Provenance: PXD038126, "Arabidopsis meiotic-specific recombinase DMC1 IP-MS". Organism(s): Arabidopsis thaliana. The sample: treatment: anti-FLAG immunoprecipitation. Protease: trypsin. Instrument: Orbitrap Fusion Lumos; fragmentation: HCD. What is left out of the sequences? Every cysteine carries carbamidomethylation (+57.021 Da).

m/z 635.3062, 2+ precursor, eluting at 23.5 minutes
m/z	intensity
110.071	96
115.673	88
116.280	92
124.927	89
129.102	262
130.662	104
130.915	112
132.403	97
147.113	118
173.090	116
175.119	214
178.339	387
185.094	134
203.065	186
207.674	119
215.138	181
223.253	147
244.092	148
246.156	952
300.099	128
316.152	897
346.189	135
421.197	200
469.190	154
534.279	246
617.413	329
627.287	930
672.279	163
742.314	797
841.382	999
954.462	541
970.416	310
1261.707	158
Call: SDILVDHEDAR
Est. probability: 99%
Other candidates: nothing close
Modifications: none | Elemental formula: C52H84N16O21 | Calculated monoisotopic mass: 1268.5997 Da | Explained intensity: 63% | Bond coverage: 7 of 10 | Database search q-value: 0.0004
Identified fragments:
841.382  y7
246.156  y2
627.287  y5
316.152  b3
742.314  y6
954.462  y8
534.279  y9²⁺
175.119  y1
421.197  y7²⁺
203.065  b2
110.071  H immonium